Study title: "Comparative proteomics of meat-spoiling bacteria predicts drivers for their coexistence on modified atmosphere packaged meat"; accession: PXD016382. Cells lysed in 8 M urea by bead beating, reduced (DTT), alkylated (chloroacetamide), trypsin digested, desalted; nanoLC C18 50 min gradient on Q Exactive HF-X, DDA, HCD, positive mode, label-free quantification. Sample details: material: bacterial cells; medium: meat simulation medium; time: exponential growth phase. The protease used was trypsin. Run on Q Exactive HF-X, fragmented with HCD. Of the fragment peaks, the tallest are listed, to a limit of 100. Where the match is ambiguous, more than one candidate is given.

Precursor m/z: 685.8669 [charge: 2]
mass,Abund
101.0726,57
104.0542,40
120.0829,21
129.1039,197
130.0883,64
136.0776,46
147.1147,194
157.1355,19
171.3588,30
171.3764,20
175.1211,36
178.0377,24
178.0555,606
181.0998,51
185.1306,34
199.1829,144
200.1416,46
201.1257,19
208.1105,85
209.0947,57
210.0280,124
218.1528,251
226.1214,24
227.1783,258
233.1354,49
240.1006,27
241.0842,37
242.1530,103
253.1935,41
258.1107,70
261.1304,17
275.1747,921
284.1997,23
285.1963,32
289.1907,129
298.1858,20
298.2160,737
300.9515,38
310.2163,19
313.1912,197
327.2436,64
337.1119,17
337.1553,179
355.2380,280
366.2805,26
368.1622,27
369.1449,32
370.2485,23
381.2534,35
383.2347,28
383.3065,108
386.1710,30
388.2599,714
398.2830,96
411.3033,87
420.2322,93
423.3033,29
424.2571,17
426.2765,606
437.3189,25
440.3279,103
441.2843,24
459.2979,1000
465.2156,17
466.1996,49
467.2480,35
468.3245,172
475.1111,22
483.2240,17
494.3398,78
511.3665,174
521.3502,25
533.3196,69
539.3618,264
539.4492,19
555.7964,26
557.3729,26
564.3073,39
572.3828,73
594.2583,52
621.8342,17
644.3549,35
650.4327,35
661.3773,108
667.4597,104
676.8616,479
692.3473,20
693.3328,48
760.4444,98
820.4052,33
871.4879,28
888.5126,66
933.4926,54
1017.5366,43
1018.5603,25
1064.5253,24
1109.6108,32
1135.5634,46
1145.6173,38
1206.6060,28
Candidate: QPQEQVQLMAAK
Confidence: 99%
Mods: none
Calculated monoisotopic mass: 1369.7024 Da
Bonds covered: 11 of 11
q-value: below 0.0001
Protein's organism: Leuconostoc gelidum
Observed mass: 1369.719 Da
Order taken from the database: none
Assignments:
- 147.1147: y1
- 218.1528: y2
- 289.1907: y3
- 420.2322: y4
- 533.3196: y5
- 661.3773: y6
- 760.4444: y7
- 888.5126: y8
- 1017.5366: y9
- 1145.6173: y10
- 621.8342: y11^2
- 226.1214: b2
- 483.2240: b4
- 129.1039: y1-H2O
- 130.0883: y1-NH3
- 200.1416: y2-H2O
- 201.1257: y2-NH3
- 644.3549: y6-NH3
- 871.4879: y8-NH3
- 564.3073: y10-H2O^2
- 208.1105: b2-H2O
- 209.0947: b2-NH3
- 337.1553: b3-NH3
- 465.2156: b4-H2O
- 466.1996: b4-NH3
- 594.2583: b5-NH3
- 692.3473: b6-H2O
- 693.3328: b6-NH3
- 820.4052: b7-H2O
- 933.4926: b8-H2O
- 1064.5253: b9-H2O
- 1135.5634: b10-H2O
- 1206.6060: b11-H2O
- 101.0726: a1
- 676.8616: p-H2O^2
- 368.1622: internal QEQ-H2O
- 386.1710: internal QEQ
- 104.0542: immonium M